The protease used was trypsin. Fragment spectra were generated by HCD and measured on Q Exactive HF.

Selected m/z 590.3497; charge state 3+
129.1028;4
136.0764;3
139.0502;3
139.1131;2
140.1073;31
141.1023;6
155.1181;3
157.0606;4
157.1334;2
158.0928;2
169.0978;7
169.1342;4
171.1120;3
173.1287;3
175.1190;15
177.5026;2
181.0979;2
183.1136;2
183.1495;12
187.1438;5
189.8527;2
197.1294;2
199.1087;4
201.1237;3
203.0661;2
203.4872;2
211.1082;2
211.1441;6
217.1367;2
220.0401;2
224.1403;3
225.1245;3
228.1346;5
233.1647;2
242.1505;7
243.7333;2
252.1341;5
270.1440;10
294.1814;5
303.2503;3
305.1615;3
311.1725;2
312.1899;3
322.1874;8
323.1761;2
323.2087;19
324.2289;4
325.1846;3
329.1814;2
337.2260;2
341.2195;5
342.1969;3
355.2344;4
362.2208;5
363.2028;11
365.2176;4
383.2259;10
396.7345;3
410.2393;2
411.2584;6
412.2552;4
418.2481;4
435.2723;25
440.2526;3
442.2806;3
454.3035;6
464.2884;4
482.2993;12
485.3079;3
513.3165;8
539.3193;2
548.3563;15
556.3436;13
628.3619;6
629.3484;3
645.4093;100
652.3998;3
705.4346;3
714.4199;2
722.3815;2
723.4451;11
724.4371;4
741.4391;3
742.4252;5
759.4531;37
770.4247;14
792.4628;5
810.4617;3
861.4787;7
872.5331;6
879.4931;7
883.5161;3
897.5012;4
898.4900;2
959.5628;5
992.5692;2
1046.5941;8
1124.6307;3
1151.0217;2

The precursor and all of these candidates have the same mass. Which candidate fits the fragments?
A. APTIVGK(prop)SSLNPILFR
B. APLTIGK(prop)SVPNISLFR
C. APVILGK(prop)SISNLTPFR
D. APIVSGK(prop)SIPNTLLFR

Candidate A. b and y ions matched: 21 for A, 6 for B, 4 for C and 6 for D.

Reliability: probable
Fragment matches:
* 141.1023 = a2
* 158.0928 = y1-NH3
* 169.0978 = b2
* 171.1120 = internal-PT-CO
* 173.1287 = internal-SL-CO
* 175.1190 = y1
* 181.0979 = internal-PT-H2O
* 183.1136 = internal-SL-H2O
* 183.1495 = internal-PI-CO
* 199.1087 = internal-PT
* 201.1237 = internal-SL
* 211.1441 = internal-PI
* 228.1346 = internal-LN
* 242.1505 = a3
* 252.1341 = b3-H2O
* 270.1440 = b3
* 294.1814 = internal-PTI-H2O
* 305.1615 = y2-NH3
* 311.1725 = internal-GK(prop)S-H2O
* 312.1899 = internal-PTI
* 322.1874 = y2
* 323.2087 = y5²⁺
* 324.2289 = internal-PIL
* 325.1846 = internal-LNP
* 329.1814 = internal-GK(prop)S
* 341.2195 = internal-VGK(prop)
* 355.2344 = a4
* 362.2208 = b7²⁺
* 365.2176 = b4-H2O
* 383.2259 = b4
* 396.7345 = b8-H2O²⁺
* 411.2584 = internal-PTIV
* 418.2481 = y3-NH3
* 435.2723 = y3
* 440.2526 = b9-H2O²⁺
* 454.3035 = a5
* 464.2884 = b5-H2O
* 482.2993 = b5
* 539.3193 = b6
* 548.3563 = y4
* 645.4093 = y5
* 652.3998 = internal-PTIVGK(prop)
* 705.4346 = b7-H2O
* 723.4451 = b7
* 724.4371 = b14²⁺
* 741.4391 = y13-H2O²⁺
* 742.4252 = y6-NH3
* 759.4531 = y6
* 792.4628 = b8-H2O
* 810.4617 = b8
* 872.5331 = y7
* 879.4931 = b9-H2O
* 897.5012 = b9
* 959.5628 = y8
* 992.5692 = b10-H2O
* 1046.5941 = y9
* 1124.6307 = b11